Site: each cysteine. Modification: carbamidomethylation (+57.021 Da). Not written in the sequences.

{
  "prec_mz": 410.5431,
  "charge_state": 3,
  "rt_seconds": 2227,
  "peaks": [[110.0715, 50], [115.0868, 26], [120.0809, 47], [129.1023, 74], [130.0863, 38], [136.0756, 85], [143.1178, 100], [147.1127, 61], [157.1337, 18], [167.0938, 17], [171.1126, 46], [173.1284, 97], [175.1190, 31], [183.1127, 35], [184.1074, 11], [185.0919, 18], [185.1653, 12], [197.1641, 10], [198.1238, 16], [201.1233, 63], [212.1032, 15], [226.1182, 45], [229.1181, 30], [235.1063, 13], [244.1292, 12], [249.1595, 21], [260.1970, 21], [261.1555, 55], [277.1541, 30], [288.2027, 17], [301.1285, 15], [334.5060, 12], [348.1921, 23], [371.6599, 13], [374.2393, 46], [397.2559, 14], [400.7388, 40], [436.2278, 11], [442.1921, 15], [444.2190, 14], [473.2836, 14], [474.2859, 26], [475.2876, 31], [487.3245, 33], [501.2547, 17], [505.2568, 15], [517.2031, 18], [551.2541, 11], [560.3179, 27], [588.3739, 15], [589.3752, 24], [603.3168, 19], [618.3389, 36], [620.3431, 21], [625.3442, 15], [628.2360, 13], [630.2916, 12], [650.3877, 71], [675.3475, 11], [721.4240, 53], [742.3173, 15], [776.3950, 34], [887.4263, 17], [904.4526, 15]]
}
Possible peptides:
1. IDPQTDYHIK [99%]
Chemical formula: C55H84N14O18; Monoisotopic mass: 1228.6088 Da; Mass error: -1.1 ppm; Matched intensity: 34%; Bond coverage: 8 of 9; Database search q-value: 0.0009; Protein: Peptidase S1 domain-containing protein (GEV33_012543, A0A8J6L3E9); Residues: 387-396; Taxon: Tenebrio molitor
Ion assignments: 110.0715 = immonium H | 129.1023 = y1-H2O | 130.0863 = y1-NH3 | 136.0756 = immonium Y | 147.1127 = y1 | 201.1233 = a2 | 229.1181 = b2 | 260.1970 = y2 | 334.5060 = y8(3+) | 397.2559 = y3 | 442.1921 = internal-DPQT | 444.2190 = y7-NH3(2+) | 501.2547 = y8(2+) | 517.2031 = internal-TDYH | 560.3179 = y4 | 675.3475 = y5 | 742.3173 = internal-PQTDYH | 776.3950 = y6 | 887.4263 = y7-NH3 | 904.4526 = y7

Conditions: The material is from Tenebrio molitor. Recorded for this sample: material: ovary; time: 1 days post-eclosion. The peptides come from proteins digested with trypsin. Instrument used: Q Exactive HF. Fragmentation used: HCD.